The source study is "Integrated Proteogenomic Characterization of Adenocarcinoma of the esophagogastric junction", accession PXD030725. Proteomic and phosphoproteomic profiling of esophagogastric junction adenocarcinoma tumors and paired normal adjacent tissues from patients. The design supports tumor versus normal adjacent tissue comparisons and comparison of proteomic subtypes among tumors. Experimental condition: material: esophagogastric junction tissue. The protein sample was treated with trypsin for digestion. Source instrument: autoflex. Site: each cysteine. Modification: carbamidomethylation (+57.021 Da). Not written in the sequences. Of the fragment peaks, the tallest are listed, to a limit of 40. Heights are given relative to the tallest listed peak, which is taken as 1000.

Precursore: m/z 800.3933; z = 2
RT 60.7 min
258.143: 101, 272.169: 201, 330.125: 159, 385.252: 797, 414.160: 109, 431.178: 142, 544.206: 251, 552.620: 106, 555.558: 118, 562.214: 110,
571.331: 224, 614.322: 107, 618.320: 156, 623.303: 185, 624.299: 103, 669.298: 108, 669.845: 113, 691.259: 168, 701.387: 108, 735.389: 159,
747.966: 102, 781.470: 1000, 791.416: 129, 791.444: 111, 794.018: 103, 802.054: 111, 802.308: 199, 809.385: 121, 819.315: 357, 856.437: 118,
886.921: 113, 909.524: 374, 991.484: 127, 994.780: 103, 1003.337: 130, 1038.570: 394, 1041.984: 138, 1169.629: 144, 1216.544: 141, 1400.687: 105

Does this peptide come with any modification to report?
No, none.

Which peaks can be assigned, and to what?
272.169 y2
330.125 b3
385.252 y3
431.178 b4
544.206 b5-H2O
562.214 b5
571.331 y4
691.259 b6
781.470 y6
819.315 b7
909.524 y7
1038.570 y8
1169.629 y9

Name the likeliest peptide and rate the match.
#1 AEETMEQPLWIPR | 99%

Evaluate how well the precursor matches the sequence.
The expected m/z is 800.3954, making the error -2.6 ppm.

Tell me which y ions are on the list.
y2, y3, y4, y6, y7, y8 and y9.

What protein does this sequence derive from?
Platelet-activating factor acetylhydrolase 2, cytoplasmic (PAFAH2, Q99487), residues 43 to 55.